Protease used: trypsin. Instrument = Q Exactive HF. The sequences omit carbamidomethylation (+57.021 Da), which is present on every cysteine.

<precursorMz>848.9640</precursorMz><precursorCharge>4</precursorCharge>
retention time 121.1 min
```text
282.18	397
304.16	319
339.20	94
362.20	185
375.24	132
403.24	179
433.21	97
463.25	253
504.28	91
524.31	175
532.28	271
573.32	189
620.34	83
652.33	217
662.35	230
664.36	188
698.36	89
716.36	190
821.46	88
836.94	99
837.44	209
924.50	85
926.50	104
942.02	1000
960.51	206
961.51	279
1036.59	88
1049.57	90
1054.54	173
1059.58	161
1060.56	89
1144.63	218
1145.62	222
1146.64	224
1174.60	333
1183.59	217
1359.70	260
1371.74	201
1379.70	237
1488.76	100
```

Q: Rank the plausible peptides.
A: VGFVEPSPIQELTIPLALEGKDVIGQAQTGTGK
Assignment confidence: 0.99

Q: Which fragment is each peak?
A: int PLA (282.18), b3 (304.16), int PIQ (339.20), y4 (362.20), b4 (403.24), int GFVE (433.21), y5 (463.25), a5 (504.28), int PLALE (524.31), b5 (532.28), int PSPIQE (652.33), y7 (662.35), b7-H2O (698.36), b7 (716.36), y17++ (836.94), b9 (926.50), y19++ (942.02), y10 (960.51), b10 (1054.54), y11 (1059.58), y12 (1174.60), b11 (1183.59), y14 (1359.70), b13-H2O (1379.70), y15 (1488.76)

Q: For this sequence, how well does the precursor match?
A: Taking 848.9632 as the calculated m/z, the error equals +0.9 ppm.

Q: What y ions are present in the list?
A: y4, y5, y7, y10, y11, y12, y14, y15, y17 and y19.

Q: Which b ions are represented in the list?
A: b3, b4, b5, b7, b9, b10 and b11.